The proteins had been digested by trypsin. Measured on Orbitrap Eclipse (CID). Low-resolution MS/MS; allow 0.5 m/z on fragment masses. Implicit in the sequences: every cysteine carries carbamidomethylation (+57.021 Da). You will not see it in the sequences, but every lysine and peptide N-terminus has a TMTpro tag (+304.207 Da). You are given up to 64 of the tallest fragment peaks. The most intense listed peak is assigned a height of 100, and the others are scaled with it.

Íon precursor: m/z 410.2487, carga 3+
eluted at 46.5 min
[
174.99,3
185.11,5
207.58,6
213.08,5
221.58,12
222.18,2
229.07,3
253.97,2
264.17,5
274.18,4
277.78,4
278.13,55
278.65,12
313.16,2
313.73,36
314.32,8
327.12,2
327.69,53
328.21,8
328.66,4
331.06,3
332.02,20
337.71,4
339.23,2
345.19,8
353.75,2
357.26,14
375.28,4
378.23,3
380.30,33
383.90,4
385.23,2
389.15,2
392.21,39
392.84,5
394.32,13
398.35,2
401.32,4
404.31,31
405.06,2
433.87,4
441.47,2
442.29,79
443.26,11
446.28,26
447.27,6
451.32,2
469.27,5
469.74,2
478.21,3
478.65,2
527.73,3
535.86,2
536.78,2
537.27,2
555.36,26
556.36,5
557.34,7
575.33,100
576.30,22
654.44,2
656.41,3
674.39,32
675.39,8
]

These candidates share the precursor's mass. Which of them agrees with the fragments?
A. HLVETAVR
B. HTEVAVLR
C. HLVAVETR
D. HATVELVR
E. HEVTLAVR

Choice A, HLVETAVR. b and y ion matches: 17 for A, 6 for B, 13 for C, 8 for D and 8 for E.

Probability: 99%
Peaks accounted for: y2 +VR = 274.18; y3 +A = 345.19; y4 +T = 446.28; y5 +E = 575.33; y6 +V = 674.39; y6^2 = 337.71; y7^2 +L = 394.32; b1 +H = 442.29; b1^2 = 221.58; b2 +L = 555.36; b2^2 = 278.13; b3 +V = 654.44; b3^2 = 327.69; b4^2 +E = 392.21; precursor-H2O^3 = 404.31; b1 iso1 = 443.26; y4 iso1 = 447.27; b2 iso1 = 556.36; y5 iso1 = 576.30; y6 iso1 = 675.39